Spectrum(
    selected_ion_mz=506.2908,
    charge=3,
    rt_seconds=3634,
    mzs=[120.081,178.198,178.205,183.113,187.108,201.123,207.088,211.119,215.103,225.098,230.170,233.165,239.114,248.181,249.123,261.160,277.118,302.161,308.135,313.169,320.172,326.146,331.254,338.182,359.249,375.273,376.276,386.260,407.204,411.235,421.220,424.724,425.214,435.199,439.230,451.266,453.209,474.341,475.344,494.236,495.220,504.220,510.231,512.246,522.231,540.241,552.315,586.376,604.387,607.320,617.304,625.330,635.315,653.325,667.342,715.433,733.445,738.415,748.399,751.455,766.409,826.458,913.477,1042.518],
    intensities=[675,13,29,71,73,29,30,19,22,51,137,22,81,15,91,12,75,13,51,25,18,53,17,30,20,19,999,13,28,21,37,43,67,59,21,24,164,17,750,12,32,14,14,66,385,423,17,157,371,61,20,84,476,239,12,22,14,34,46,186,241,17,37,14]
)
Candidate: DVTHSIIFEVK[TMT6plex], 99%
Share of listed intensity explained: 93%; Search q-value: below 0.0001; Precursor neutral mass: 1515.851 Da
Peak identities:
ion	m/z
immonium F	120.081
int(VT-H2O)	183.113
a2	187.108
int(VT)	201.123
int(HS-H2O)	207.088
int(TH-CO)	211.119
b2	215.103
int(HS)	225.098
cleaved tag	230.170
int(IF-CO)	233.165
int(TH)	239.114
int(FE-CO)	249.123
int(IF)	261.160
int(FE)	277.118
int(THS-H2O)	308.135
int(VTH-H2O)	320.172
int(THS)	326.146
int(VTH)	338.182
y1-NH3	359.249
y1	376.276
a4	425.214
b4-H2O	435.199
int(THSI)	439.230
int(HSII)	451.266
b4	453.209
y2	475.344
a5	512.246
b5-H2O	522.231
b5	540.241
y3-H2O	586.376
y3	604.387
a6	625.330
b6-H2O	635.315
b6	653.325
y4-H2O	733.445
a7	738.415
b7-H2O	748.399
y4	751.455
b7	766.409
b8	913.477
b9	1042.518

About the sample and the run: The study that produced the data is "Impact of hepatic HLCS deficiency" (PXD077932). The sample comes from Mus musculus. Conditions of this sample: run type: fraction series; material: liver; genotype: Hlcs floxed; time: 24 h fasted; tmt mix: eGFP-injected control and iCre-injected Hlcs liver knockout; fraction: 14. Digested with trypsin. Fragmentation: HCD; instrument: Orbitrap Fusion Lumos.